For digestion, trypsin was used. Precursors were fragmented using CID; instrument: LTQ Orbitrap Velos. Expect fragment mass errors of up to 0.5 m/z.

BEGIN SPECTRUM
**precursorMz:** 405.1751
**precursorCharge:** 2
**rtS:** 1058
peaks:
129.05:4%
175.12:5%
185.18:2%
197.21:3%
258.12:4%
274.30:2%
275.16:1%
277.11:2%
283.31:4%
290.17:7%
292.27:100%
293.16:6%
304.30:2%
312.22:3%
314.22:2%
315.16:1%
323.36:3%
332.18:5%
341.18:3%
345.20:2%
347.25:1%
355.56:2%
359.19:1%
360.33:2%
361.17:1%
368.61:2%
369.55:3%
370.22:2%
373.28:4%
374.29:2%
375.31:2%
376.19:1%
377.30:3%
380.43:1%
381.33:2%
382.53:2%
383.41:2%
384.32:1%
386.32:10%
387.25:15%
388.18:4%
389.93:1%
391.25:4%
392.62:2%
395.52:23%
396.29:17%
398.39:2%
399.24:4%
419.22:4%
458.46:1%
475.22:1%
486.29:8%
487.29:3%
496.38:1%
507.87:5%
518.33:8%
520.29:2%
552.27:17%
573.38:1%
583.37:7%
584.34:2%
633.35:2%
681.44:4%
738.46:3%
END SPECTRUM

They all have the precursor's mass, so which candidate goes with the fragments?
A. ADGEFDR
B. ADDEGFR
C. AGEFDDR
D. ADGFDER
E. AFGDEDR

AGEFDDR, option C. Matches among the b and y ions: 8 for A, 5 for B, 11 for C, 8 for D and 7 for E.

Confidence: 95%
Identified fragments:
ion	m/z
y4	552.27
b4-H2O or y3-H2O	387.25
y2	290.17
y1	175.12
b3	258.12
y5	681.44
b2	129.05
y5(2+)	341.18
y6	738.46
b5	520.29